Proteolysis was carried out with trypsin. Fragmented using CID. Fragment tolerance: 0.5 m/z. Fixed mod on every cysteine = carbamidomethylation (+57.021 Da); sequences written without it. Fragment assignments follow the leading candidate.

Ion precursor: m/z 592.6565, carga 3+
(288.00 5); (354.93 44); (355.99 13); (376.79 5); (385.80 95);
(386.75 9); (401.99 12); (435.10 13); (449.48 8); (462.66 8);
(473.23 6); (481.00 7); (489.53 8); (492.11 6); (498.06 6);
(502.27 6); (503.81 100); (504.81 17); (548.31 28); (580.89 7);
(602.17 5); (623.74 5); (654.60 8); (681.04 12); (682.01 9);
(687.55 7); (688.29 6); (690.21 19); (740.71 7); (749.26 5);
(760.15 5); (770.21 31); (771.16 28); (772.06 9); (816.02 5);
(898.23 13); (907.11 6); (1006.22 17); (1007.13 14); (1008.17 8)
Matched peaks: 401.99: y4 | 602.17: y6 | 770.21: y8 | 385.80: y8²⁺ | 435.10: y9²⁺ | 548.31: y11²⁺ | 681.04: b6 | 907.11: b8 | 1006.22: b9 | 503.81: b9²⁺ | 687.55: b13²⁺ | 760.15: b7-H2O | 1007.13: b9+i
Assignment: DDHSLIPEVPATVAAIK (90%)
Calculated mass: 1774.9465 Da; Explained intensity: 56%; Cleavages seen: 5 of 16; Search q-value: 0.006; Neutral mass: 1774.948 Da